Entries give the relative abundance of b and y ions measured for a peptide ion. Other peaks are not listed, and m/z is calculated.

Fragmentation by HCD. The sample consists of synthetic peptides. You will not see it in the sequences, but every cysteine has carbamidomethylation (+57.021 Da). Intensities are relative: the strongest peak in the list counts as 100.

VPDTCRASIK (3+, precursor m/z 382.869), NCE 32
147.113 88 y1
197.128 4 b2
260.197 14 y2
347.229 6 y3
367.703 5 y6^2
418.226 66 y7^2
475.740 99 y8^2
524.266 100 y9^2
574.367 6 y5
734.398 17 y6
835.445 49 y7
950.472 60 y8

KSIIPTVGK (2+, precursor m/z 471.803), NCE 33
147.113 8 y1
204.134 26 y2
216.134 6 b2
270.181 2 b5^2
303.203 16 y3
329.218 5 b3
404.250 5 y4
442.302 10 b4
501.303 100 y5
614.387 19 y6
640.403 5 b6
727.471 11 y7
739.471 3 b7
796.493 4 b8
814.503 31 y8

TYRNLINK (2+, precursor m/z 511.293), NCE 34
147.113 68 y1
261.156 60 y2
265.118 4 b2
324.677 6 b5^2
374.240 8 y3
421.219 12 b3
438.240 4 b7^2
460.769 2 y7^2
535.262 37 b4
648.346 100 b5
757.468 7 y6
761.430 97 b6
875.473 42 b7

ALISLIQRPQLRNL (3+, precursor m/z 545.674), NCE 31
132.102 6 y1
185.128 17 b2
298.213 3 b3
385.245 2 b4
448.775 2 y7^2
512.804 10 y8^2
569.346 24 y9^2
625.888 23 y10^2
669.404 100 y11^2
725.946 63 y12^2
740.441 3 y6
782.488 1 y13^2

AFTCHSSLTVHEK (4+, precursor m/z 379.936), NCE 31
147.113 11 y1
207.111 11 y3^2
219.113 12 b2
256.645 6 y4^2
276.155 29 y2
307.169 7 y5^2
399.861 2 y10^3
413.214 100 y3
450.743 3 y8^2
512.283 33 y4
519.272 22 y9^2
599.288 8 y10^2
613.330 57 y5
649.812 6 y11^2
726.414 10 y6
813.446 13 y7
900.479 25 y8
1037.537 7 y9

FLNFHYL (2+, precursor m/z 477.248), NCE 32
261.160 27 b2
295.165 18 y2
375.203 14 b3
432.224 100 y3
579.293 21 y4
693.336 78 y5
806.420 32 y6

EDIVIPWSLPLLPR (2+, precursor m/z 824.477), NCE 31
245.077 14 b2
272.172 4 y2
358.161 36 b3
457.229 17 b4
539.824 3 y9^2
570.313 1 b5
595.393 10 y5
708.477 3 y6
795.509 7 y7
981.588 4 y8
1078.641 100 y9
1191.725 10 y10
1290.793 3 y11

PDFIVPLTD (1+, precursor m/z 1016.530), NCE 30
213.087 21 b2
235.092 12 y2
348.177 3 y3
360.155 100 b3
445.229 80 y4
473.239 82 b4
572.308 23 b5
657.382 1 y6
669.361 5 b6
782.445 2 b7

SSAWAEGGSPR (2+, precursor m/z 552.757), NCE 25
175.071 8 b2
175.119 1 y1
246.108 11 b3
272.172 9 y2
359.204 5 y3
416.225 10 y4
430.206 25 y8^2
432.188 19 b4
465.725 13 y9^2
473.247 54 y5
503.225 15 b5
509.241 2 y10^2
602.289 67 y6
632.267 6 b6
673.326 100 y7
689.289 1 b7
833.342 1 b9
859.406 29 y8
930.443 9 y9

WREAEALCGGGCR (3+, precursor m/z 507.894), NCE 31
175.119 5 y1
225.100 3 y4^2
253.611 2 y5^2
333.626 22 y6^2
335.150 2 y2
336.659 2 b5^2
343.188 2 b2
372.177 6 b6^2
390.168 2 y7^2
392.171 8 y3
428.719 2 b7^2
449.193 19 y4
472.230 2 b3
506.214 100 y5
543.267 4 b4
666.245 76 y6
672.310 23 b5
743.347 68 b6
779.329 5 y7
850.366 1 y8
856.431 34 b7

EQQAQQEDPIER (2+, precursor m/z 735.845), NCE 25
175.119 21 y1
258.108 24 b2
304.162 26 y2
386.167 21 b3
417.246 3 y3
457.204 13 b4
507.746 8 y8^2
514.298 100 y4
585.263 14 b5
607.294 36 y10^2
629.325 52 y5
671.323 2 y11^2
713.321 9 b6
758.368 62 y6
842.364 10 b7
886.427 92 y7
957.391 11 b8
1014.485 72 y8
1085.522 64 y9
1167.528 2 b10
1213.581 36 y10
1296.570 3 b11